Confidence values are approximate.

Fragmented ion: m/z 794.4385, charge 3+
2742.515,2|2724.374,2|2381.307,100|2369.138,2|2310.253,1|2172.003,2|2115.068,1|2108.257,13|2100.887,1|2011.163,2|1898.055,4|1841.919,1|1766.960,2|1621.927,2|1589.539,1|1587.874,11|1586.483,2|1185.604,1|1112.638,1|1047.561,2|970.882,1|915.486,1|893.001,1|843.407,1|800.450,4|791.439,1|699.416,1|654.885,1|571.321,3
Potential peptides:
1. ASDPILYRPVAVALDTKGPEIR (confident, 99%)
Modified residues: none; Calculated monoisotopic mass: 2380.3114 Da; Bonds covered: 11 of 21; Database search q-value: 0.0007; Source protein: Pyruvate kinase PKM (PKM, P14618)
Marked peaks:
2742.515,2 [?]|2724.374,2 [?]|2381.307,100 [p]|2369.138,2 [?]|2310.253,1 [y21]|2172.003,2 [?]|2115.068,1 [?]|2108.257,13 [y19]|2100.887,1 [?]|2011.163,2 [y18]|1898.055,4 [y17]|1841.919,1 [?]|1766.960,2 [y16-H2O]|1621.927,2 [y15]|1589.539,1 [?]|1587.874,11 [?]|1586.483,2 [?]|1185.604,1 [?]|1112.638,1 [?]|1047.561,2 [b20²⁺]|970.882,1 [?]|915.486,1 [y8]|893.001,1 [y16²⁺]|843.407,1 [?]|800.450,4 [y7]|791.439,1 [b15²⁺]|699.416,1 [y6]|654.885,1 [?]|571.321,3 [y5]

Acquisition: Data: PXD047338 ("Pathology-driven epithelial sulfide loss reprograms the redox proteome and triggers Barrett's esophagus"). Source organism: Homo sapiens. Sample conditions: material: esophageal biopsy. The peptides result from digestion with trypsin. Mass spectrometer used: timsTOF Pro 2.